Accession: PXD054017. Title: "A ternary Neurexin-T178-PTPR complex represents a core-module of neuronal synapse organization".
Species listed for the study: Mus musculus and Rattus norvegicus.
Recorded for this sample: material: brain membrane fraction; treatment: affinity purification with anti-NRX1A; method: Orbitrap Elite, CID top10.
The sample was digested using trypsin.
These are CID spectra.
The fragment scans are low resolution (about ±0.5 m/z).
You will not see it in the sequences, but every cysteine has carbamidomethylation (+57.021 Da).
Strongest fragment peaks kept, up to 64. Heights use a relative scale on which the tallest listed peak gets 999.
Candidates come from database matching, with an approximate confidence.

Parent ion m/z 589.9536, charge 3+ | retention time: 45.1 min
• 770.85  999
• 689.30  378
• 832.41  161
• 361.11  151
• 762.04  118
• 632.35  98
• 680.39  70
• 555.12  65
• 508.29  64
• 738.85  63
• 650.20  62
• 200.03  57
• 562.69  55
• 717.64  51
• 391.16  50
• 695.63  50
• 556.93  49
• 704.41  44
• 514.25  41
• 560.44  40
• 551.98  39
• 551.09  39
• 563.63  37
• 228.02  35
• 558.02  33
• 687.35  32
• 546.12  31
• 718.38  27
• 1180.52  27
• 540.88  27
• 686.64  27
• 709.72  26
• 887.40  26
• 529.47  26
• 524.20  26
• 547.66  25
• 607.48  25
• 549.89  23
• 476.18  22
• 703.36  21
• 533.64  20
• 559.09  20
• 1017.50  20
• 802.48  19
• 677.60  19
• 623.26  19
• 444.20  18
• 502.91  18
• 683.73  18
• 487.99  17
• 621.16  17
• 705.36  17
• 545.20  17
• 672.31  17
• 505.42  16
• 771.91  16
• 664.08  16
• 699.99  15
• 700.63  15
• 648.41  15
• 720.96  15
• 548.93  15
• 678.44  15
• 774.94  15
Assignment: NLYNTM(ox)KPSNLDWR (firm, 99%)
Modified residues: oxidation on M6
Mass error: -1.1 ppm
Explained intensity: 55%
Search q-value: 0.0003
Precursor neutral mass: 1766.839 Da
Residues whose order the peaks leave open: N1-L2, T5-K7, P8-S9, N10-L11, W13-R14
Peak identities:
200.03 a_2
228.02 b_2
361.11 y_2
391.16 b_3
476.18 y_3
632.35 y_10++
689.30 y_11++
703.36 y_5
704.41 b_12++
762.04 y_12-H2O++
770.85 y_12++
887.40 y_7